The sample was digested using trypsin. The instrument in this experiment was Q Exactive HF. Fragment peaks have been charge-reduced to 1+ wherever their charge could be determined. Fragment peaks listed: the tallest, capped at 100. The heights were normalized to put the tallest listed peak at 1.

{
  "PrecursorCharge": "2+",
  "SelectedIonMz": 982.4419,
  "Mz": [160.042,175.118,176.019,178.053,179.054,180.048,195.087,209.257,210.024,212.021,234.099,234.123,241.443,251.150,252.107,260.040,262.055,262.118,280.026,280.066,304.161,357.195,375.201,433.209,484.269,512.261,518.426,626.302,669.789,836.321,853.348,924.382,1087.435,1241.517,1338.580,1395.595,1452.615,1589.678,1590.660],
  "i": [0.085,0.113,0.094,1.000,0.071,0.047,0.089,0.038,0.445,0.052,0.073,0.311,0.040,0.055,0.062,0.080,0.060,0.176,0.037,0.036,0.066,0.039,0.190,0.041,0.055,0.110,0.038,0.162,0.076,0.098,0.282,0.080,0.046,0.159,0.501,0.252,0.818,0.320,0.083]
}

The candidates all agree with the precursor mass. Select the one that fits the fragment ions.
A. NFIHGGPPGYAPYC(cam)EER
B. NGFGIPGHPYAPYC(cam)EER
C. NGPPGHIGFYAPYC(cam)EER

Choice A (NFIHGGPPGYAPYC(cam)EER). Series b and y, matched ions: 16 for A, 6 for B and 6 for C.

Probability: 0.99
Peak assignments: 1452.615 (y13), 1338.580 (y11), 1589.678 (y14), 234.123 (a2), 853.348 (y6), 1395.595 (y12), 375.201 (b3), 262.118 (b2), 626.302 (b6), 1241.517 (y10), 175.118 (y1), 512.261 (b4), 836.321 (y6-NH3), 195.087 (internal HG), 924.382 (y7), 669.789 (y11²⁺), 304.161 (y2), 252.107 (internal HGG), 251.150 (internal IH), 1087.435 (y8), 433.209 (y3), 357.195 (b3-H2O)